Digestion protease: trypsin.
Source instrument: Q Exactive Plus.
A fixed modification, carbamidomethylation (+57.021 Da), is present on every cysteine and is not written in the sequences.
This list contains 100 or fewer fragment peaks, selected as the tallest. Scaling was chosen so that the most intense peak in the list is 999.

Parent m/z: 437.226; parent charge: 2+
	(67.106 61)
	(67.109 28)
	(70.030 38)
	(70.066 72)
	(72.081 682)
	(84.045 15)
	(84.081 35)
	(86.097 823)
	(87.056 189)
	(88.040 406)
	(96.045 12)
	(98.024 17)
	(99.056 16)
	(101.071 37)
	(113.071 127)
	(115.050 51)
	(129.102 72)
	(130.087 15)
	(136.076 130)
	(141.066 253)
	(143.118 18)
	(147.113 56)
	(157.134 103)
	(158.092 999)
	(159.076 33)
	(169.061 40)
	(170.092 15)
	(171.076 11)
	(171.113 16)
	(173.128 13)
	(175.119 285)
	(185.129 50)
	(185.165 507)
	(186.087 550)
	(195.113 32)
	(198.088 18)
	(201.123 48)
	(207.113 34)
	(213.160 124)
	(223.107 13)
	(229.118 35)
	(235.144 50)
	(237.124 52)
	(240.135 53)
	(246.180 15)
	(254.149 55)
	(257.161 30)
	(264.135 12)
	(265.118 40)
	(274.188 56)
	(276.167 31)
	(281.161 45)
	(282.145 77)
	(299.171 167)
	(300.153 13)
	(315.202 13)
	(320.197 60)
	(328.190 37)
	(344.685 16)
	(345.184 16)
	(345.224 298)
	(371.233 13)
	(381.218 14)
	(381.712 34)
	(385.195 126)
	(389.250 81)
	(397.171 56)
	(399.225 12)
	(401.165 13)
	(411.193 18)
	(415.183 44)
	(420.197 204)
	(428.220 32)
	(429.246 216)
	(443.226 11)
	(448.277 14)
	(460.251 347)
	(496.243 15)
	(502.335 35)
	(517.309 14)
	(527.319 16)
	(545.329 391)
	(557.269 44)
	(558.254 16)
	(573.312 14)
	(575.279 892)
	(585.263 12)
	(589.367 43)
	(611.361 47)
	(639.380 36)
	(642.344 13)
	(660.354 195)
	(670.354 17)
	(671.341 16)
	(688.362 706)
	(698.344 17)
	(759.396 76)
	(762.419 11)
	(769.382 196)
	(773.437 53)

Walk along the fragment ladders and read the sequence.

Charge 2+ and m/z 437.226 put the neutral mass of the precursor at 872.437 Da.

Reading from the C-terminal end, the y series starts at water plus a proton (19.018):
y1 175.119: +156.101 = R
y2 274.188: +99.069 = V
y3 345.224: +71.036 = A
y4 460.251: +115.027 = D
y5 575.279: +115.028 = D
y6 688.362: +113.083 = L/I
y7 759.396: +71.034 = A
Difference between MH+ and the last y ion: 114.05 = N

b-ion series, N-terminus onward, starting at 1.007 (a proton):
b2 186.087: +185.080 = a gap consistent with A + N, or G + Q
b3 299.171: +113.084 = L/I

Matched peptide: NALDDAVR. Calculated mass: 872.435 Da. The ladders do not distinguish L from I.

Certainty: confident
Annotated peaks:
- 72.081: immonium V
- 86.097: immonium L/I
- 87.056: a1
- 88.040: immonium D
- 143.118: int AV-CO
- 157.134: int AL-CO
- 158.092: a2
- 169.061: b2-NH3
- 171.113: int AV
- 175.119: y1
- 185.129: int AL
- 186.087: b2
- 201.123: int LD-CO
- 229.118: int LD
- 257.161: y2-NH3
- 274.188: y2
- 281.161: b3-H2O
- 282.145: b3-NH3
- 299.171: b3
- 300.153: int ALD
- 344.685: y6(2+)
- 345.224: y3
- 397.171: b4-NH3
- 401.165: int DDAV
- 415.183: int ALDD
- 428.220: prec-H2O(2+)
- 443.226: y4-NH3
- 460.251: y4
- 557.269: y5-H2O
- 558.254: y5-NH3
- 575.279: y5
- 670.354: y6-H2O
- 671.341: y6-NH3
- 688.362: y6
- 759.396: y7
Another precursor seems to contribute: VLDPTTVK [z=2] - y1 147.113, b2 213.160, y2 246.180, y4 448.277, y5 545.329, y6 660.354, y7 773.437